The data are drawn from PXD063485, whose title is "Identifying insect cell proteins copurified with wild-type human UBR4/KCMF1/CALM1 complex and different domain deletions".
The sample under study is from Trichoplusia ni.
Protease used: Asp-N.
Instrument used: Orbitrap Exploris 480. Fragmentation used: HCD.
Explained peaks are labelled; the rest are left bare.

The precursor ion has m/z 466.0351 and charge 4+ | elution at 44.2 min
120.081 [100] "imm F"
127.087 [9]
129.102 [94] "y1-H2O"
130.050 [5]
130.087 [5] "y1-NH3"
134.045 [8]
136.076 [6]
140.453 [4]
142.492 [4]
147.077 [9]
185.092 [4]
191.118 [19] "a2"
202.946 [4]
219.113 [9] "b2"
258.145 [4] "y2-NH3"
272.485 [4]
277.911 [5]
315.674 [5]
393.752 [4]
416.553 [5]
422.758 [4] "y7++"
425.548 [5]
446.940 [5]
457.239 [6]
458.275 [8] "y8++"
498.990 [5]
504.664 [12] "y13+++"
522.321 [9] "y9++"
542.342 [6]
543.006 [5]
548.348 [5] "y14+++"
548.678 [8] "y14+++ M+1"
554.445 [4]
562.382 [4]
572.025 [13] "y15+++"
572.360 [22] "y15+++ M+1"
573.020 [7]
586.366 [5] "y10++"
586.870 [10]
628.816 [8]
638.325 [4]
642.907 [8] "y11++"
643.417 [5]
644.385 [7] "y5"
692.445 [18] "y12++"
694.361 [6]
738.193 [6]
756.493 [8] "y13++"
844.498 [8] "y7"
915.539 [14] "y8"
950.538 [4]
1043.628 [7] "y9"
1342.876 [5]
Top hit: FAMKVLKKASIVRNQK
Certainty: near certain
Not ruled out: none in contention
Mods: none
Chemical formula: C84H149N25O20S
Precursor mass error: -1.0 ppm
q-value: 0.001
Neutral mass: 1860.111 Da
Specificity: one end was not made by the enzyme
Order taken from the database: S10-I11, V12-K16